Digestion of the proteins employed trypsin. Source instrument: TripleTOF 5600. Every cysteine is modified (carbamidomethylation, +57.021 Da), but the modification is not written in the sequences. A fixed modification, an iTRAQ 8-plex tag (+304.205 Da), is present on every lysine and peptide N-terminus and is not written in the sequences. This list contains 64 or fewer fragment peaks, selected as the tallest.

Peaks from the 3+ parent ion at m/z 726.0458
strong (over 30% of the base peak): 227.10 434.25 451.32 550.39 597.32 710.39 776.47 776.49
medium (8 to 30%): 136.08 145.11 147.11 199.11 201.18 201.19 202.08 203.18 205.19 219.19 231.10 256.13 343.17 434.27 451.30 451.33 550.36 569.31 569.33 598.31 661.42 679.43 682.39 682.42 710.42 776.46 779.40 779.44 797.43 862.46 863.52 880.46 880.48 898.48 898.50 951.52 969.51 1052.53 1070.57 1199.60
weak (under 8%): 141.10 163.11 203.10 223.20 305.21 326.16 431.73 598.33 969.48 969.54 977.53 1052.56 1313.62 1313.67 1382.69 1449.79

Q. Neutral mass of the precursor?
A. 2175.116 Da, i.e. (m/z − 1.00728) × 3.

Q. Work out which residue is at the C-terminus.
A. It is lysine (K).

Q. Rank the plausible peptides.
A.
#1 EYISTATENSPEVK | confident, 99%

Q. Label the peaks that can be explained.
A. immonium Y at 136.08 | int(NS) at 202.08 | int(TE-CO) at 203.10 | int(PE) at 227.10 | int(TE) at 231.10 | b1 at 434.25 | y1 at 451.32 | y2 at 550.39 | b2 at 597.32 | y3-H2O at 661.42 | y3 at 679.43 | b4 at 797.43 | y5 at 863.52 | b5-H2O at 880.48 | b5 at 898.48 | b6 at 969.51 | b7-H2O at 1052.56 | b7 at 1070.57 | b8 at 1199.60 | b9 at 1313.67 | b10-H2O at 1382.69

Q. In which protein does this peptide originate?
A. Protein FATTY ACID EXPORT 3 (Ahy_A04g018754, A0A445DEH9), residues 170 to 183 (other genes whose proteins hold it: 1).

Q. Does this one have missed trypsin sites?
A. No missed sites.

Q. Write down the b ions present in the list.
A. b1, b2, b4, b5, b6, b7, b8 and b9.

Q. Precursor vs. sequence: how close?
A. The theoretical value, m/z 726.0580, yields a relative error of -16.7 ppm.